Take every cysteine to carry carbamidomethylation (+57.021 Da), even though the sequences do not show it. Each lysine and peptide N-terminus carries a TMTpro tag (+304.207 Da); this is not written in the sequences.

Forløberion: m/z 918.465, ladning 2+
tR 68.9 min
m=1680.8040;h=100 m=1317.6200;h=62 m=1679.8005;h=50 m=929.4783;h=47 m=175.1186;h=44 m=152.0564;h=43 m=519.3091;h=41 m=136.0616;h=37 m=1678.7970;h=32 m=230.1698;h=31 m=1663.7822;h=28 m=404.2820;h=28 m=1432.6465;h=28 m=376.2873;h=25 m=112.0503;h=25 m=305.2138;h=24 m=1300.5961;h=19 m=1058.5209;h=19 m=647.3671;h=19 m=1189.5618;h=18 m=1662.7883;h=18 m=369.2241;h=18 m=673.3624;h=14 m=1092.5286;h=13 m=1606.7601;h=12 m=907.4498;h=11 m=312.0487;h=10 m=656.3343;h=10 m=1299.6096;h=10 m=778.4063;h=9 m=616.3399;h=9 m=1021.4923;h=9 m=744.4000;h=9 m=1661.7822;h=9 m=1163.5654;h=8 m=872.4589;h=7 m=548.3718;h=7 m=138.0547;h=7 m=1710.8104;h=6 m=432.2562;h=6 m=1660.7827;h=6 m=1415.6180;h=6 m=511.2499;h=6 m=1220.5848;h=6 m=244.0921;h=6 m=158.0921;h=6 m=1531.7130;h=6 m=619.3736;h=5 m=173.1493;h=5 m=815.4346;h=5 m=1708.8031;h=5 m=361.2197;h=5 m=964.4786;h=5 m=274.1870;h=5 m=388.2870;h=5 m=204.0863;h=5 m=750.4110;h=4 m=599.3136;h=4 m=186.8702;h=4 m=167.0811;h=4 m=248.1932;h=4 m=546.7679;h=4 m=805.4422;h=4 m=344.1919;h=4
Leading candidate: VDQMEGGAAGPSASVR
Probability: 99%
Molecular formula: C69[13C]7H127N21[15N]2O27S
Explained intensity: 44%
Bond coverage: 14 of 15
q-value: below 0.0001
Source protein: SUN domain-containing protein 1 (SUN1, O94901)
Neutral mass: 1834.915 Da
Stretches of unproven order: P11-S12
Fragment assignments:
m=1680.8040;h=100(?) m=1317.6200;h=62(?) m=1679.8005;h=50(?) m=929.4783;h=47(y11) m=175.1186;h=44(y1) m=152.0564;h=43(?) m=519.3091;h=41(b2) m=136.0616;h=37(?) m=1678.7970;h=32(?) m=230.1698;h=31(?) m=1663.7822;h=28(?) m=404.2820;h=28(b1) m=1432.6465;h=28(y15) m=376.2873;h=25(a1) m=112.0503;h=25(?) m=305.2138;h=24(intact tag) m=1300.5961;h=19(?) m=1058.5209;h=19(y12) m=647.3671;h=19(b3) m=1189.5618;h=18(y13) m=1662.7883;h=18(?) m=369.2241;h=18(?) m=673.3624;h=14(y7) m=1092.5286;h=13(b8) m=1606.7601;h=12(?) m=907.4498;h=11(b5) m=312.0487;h=10(?) m=656.3343;h=10(y7-NH3) m=1299.6096;h=10(?) m=778.4063;h=9(b4) m=616.3399;h=9(y6) m=1021.4923;h=9(b7) m=744.4000;h=9(y8) m=1661.7822;h=9(?) m=1163.5654;h=8(b9) m=872.4589;h=7(y10) m=548.3718;h=7(?) m=138.0547;h=7(?) m=1710.8104;h=6(?) m=432.2562;h=6(y4) m=1660.7827;h=6(?) m=1415.6180;h=6(y15-NH3) m=511.2499;h=6(?) m=1220.5848;h=6(b10) m=244.0921;h=6(internal DQ) m=158.0921;h=6(y1-NH3) m=1531.7130;h=6(?) m=619.3736;h=5(a3) m=173.1493;h=5(?) m=815.4346;h=5(y9) m=1708.8031;h=5(?) m=361.2197;h=5(y3) m=964.4786;h=5(b6) m=274.1870;h=5(y2) m=388.2870;h=5(?) m=204.0863;h=5(?) m=750.4110;h=4(a4) m=599.3136;h=4(y6-NH3) m=186.8702;h=4(?) m=167.0811;h=4(?) m=248.1932;h=4(?) m=546.7679;h=4(?) m=805.4422;h=4(?) m=344.1919;h=4(y3-NH3)

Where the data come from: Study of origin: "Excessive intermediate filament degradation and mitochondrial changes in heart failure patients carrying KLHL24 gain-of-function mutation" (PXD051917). Derived from Homo sapiens. Digestion enzyme: trypsin. How were the spectra acquired? On Orbitrap Exploris 480, using HCD.